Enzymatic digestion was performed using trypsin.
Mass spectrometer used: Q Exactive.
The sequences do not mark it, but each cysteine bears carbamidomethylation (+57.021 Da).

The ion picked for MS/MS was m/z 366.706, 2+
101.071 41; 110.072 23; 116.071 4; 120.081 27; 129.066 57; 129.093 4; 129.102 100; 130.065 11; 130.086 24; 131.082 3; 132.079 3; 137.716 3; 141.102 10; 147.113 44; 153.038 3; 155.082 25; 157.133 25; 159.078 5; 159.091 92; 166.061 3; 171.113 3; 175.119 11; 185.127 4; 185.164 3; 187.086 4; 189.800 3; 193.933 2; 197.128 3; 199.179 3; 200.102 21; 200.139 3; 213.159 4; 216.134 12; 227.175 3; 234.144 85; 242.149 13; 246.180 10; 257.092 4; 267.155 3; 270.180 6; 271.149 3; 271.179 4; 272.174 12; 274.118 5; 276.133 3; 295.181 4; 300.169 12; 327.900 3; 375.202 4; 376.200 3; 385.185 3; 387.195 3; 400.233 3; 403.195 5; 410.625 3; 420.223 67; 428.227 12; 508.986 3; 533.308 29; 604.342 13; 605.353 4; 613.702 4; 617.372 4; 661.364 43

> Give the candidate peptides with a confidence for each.
* AGALWSK | 99%

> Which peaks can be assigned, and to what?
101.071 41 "a2"; 110.072 23 "?"; 116.071 4 "?"; 120.081 27 "?"; 129.066 57 "b2"; 129.093 4 "?"; 129.102 100 "y1-H2O"; 130.065 11 "?"; 130.086 24 "y1-NH3"; 131.082 3 "?"; 132.079 3 "?"; 137.716 3 "?"; 141.102 10 "?"; 147.113 44 "y1"; 153.038 3 "?"; 155.082 25 "?"; 157.133 25 "internal AL-CO"; 159.078 5 "?"; 159.091 92 "imm W"; 166.061 3 "?"; 171.113 3 "?"; 175.119 11 "?"; 185.127 4 "internal AL"; 185.164 3 "?"; 187.086 4 "?"; 189.800 3 "?"; 193.933 2 "?"; 197.128 3 "?"; 199.179 3 "?"; 200.102 21 "b3"; 200.139 3 "?"; 213.159 4 "?"; 216.134 12 "y2-H2O"; 227.175 3 "?"; 234.144 85 "y2"; 242.149 13 "internal GAL"; 246.180 10 "?"; 257.092 4 "?"; 267.155 3 "y4(2+)"; 270.180 6 "?"; 271.149 3 "?"; 271.179 4 "?"; 272.174 12 "internal LW-CO"; 274.118 5 "internal WS"; 276.133 3 "?"; 295.181 4 "?"; 300.169 12 "internal LW"; 327.900 3 "?"; 375.202 4 "?"; 376.200 3 "?"; 385.185 3 "?"; 387.195 3 "?"; 400.233 3 "?"; 403.195 5 "y3-NH3"; 410.625 3 "?"; 420.223 67 "y3"; 428.227 12 "internal GALW"; 508.986 3 "?"; 533.308 29 "y4"; 604.342 13 "y5"; 605.353 4 "?"; 613.702 4 "?"; 617.372 4 "?"; 661.364 43 "y6"

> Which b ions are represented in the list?
b2 and b3.

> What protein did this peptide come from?
60S ribosomal protein L35 (NCU10498, A7UW39), residues 8 to 14.